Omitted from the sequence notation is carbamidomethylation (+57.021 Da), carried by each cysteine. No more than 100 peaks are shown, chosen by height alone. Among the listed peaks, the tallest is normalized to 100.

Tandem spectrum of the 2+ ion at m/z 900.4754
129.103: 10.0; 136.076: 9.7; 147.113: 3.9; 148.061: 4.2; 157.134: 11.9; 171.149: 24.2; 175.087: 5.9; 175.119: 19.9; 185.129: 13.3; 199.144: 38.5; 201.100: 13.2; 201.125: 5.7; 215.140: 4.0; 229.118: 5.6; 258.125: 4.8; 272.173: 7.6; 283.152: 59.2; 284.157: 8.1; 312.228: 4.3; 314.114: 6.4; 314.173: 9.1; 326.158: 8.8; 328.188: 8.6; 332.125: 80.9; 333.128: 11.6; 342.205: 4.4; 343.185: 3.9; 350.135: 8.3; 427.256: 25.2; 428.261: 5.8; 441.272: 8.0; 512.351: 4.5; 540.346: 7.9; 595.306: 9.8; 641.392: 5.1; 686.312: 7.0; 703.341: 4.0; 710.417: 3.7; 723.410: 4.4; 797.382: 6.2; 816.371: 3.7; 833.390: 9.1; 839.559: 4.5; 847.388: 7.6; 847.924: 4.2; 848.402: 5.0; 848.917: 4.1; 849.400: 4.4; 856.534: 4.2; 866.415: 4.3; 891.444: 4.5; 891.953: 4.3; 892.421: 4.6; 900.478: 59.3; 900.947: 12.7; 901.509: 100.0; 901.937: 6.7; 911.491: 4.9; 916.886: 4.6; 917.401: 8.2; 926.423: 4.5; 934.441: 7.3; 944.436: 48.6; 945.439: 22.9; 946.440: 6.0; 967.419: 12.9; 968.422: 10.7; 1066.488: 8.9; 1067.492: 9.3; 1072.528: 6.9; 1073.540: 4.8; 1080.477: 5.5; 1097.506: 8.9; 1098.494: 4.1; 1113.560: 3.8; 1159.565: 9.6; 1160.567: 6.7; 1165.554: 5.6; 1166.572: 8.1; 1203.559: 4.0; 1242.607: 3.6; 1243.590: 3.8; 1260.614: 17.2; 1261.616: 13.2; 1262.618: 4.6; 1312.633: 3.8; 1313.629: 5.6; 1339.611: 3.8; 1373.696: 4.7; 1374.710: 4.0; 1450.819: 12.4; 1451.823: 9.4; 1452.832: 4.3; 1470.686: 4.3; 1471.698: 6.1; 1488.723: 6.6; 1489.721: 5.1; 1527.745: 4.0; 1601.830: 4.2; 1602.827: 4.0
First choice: VVLDITSKPPGTIEW(+15.99)E
ID confidence: 90%
Chemical formula: C82H130N18O27 | Mass error: +0.5 ppm | Cleavages seen: 10 of 15 | Neutral mass: 1798.936 Da
Peak assignments: 148.061 -> y1, 171.149 -> a2, 199.144 -> b2, 201.125 -> int(LD-CO), 215.140 -> int(IT), 229.118 -> int(LD), 312.228 -> b3, 328.188 -> int(VLD), 332.125 -> y2-H2O, 333.128 -> y2-H2O M+1, 342.205 -> int(LDI), 350.135 -> y2, 427.256 -> b4, 428.261 -> b4 M+1, 441.272 -> int(VLDI), 540.346 -> b5, 595.306 -> int(PPGTIE), 641.392 -> b6, 847.388 -> y7, 900.478 -> precursor++, 926.423 -> y8-H2O, 944.436 -> y8, 945.439 -> y8 M+1, 946.440 -> y8 M+2, 1072.528 -> y9, 1073.540 -> y9 M+1, 1159.565 -> y10, 1160.567 -> y10 M+1, 1242.607 -> y11-H2O, 1243.590 -> y11-NH3, 1260.614 -> y11, 1261.616 -> y11 M+1, 1262.618 -> y11 M+2, 1373.696 -> y12, 1374.710 -> y12 M+1, 1450.819 -> b14, 1451.823 -> b14 M+1, 1452.832 -> b14 M+2, 1471.698 -> y13-NH3, 1488.723 -> y13, 1489.721 -> y13 M+1

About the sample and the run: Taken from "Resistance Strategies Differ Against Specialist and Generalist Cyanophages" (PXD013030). Experimental condition: organism: Synechococcus; treatment: cyanophage infection. Proteins were subjected to digestion with trypsin. Instrument: Q Exactive, HCD.